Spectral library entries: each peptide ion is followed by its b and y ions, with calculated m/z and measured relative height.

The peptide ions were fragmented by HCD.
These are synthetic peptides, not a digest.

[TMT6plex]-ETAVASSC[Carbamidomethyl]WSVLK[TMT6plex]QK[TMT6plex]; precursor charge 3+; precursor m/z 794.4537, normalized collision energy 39
```
359.213	62 = b1
376.276	100 = y1
431.300	8 = y3(2+)
460.260	38 = b2
487.842	15 = y4(2+)
504.334	50 = y2
531.298	77 = b3
537.376	12 = y5(2+)
580.892	12 = y6(2+)
630.366	73 = b4
673.932	8 = y7(2+)
701.403	50 = b5
788.435	27 = b6
797.463	8 = y9(2+)
840.979	12 = y10(2+)
861.592	35 = y3
875.467	12 = b7
876.498	12 = y11(2+)
926.032	12 = y12(2+)
974.676	23 = y4
1035.498	12 = b8
1160.777	12 = y6
1308.609	8 = b10
```

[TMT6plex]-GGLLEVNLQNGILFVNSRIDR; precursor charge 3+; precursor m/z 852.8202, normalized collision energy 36
```
175.119	88 = y1
287.192	6 = b1
290.146	4 = y2
323.685	4 = y5(2+)
344.213	8 = b2
380.707	2 = y6(2+)
403.230	8 = y3
457.297	25 = b3
503.775	6 = y8(2+)
560.317	12 = y9(2+)
570.381	33 = b4
616.859	4 = y10(2+)
645.370	12 = y11(2+)
646.363	2 = y5
699.424	100 = b5
702.391	10 = y12(2+)
760.406	4 = y6
766.421	10 = y13(2+)
798.492	52 = b6
822.963	10 = y14(2+)
859.474	4 = y7
879.984	8 = y15(2+)
912.535	77 = b7
929.518	29 = y16(2+)
994.040	6 = y17(2+)
1006.543	8 = y8
1025.619	35 = b8
1050.582	12 = y18(2+)
1077.615	12 = b18(2+)
1107.124	6 = y19(2+)
1119.627	8 = y9
1134.157	2 = b19(2+)
1135.634	8 = y20(2+)
1153.678	15 = b9
1191.671	79 = b20(2+)
1267.721	6 = b10
1289.732	4 = y11
1324.742	10 = b11
1403.775	4 = y12
1437.826	4 = b12
```

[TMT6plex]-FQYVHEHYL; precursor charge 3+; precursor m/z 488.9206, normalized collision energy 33
```
132.102	12 = y1
295.165	28 = y2
349.666	13 = y5(2+)
377.239	17 = b1
399.201	2 = y6(2+)
432.224	22 = y3
452.748	37 = b5(2+)
505.297	83 = b2
517.269	59 = b6(2+)
561.267	7 = y4
585.798	100 = b7(2+)
667.330	11 = b8(2+)
668.361	69 = b3
698.326	28 = y5
767.429	42 = b4
797.394	6 = y6
904.488	16 = b5
960.457	2 = y7
1033.530	35 = b6
```

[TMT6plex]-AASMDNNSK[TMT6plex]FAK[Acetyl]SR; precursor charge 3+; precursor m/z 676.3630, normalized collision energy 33
```
175.119	16 = y1
262.151	4 = y2
301.207	16 = b1
372.244	9 = b2
432.257	5 = y3
459.276	6 = b3
503.294	5 = y4
504.314	4 = y6(2+)
547.830	6 = y7(2+)
590.317	5 = b4
604.851	6 = y8(2+)
650.362	8 = y5
661.873	100 = y9(2+)
689.363	20 = b9(2+)
705.344	44 = b5
719.386	3 = y10(2+)
762.898	10 = b10(2+)
784.906	4 = y11(2+)
798.416	13 = b11(2+)
819.387	4 = b6
828.422	7 = y12(2+)
863.941	9 = y13(2+)
883.469	6 = b12(2+)
926.985	10 = b13(2+)
933.430	2 = b7
```

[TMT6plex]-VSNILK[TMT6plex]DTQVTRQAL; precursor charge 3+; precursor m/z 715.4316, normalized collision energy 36
```
132.102	11 = y1
329.239	35 = b1
416.271	10 = b2
487.299	5 = y4
530.314	30 = b3
557.373	26 = b6(2+)
588.346	11 = y5
614.887	100 = b7(2+)
643.398	26 = b4
665.411	17 = b8(2+)
687.415	18 = y6
694.907	11 = y10(2+)
729.440	56 = b9(2+)
751.449	13 = y11(2+)
756.482	10 = b5
778.974	22 = b10(2+)
807.991	9 = y12(2+)
815.473	13 = y7
829.498	17 = b11(2+)
865.012	8 = y13(2+)
908.528	45 = y14(2+)
916.521	68 = y8
1031.548	17 = y9
```

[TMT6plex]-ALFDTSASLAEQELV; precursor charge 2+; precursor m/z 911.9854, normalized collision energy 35
```
118.086	6 = y1
231.170	14 = y2
301.207	22 = b1
414.291	40 = b2
561.360	21 = b3
676.387	63 = b4
777.434	41 = b5
864.466	47 = b6
935.504	55 = b7
1022.536	100 = b8
1135.620	45 = b9
1206.657	49 = b10
1335.699	30 = b11
```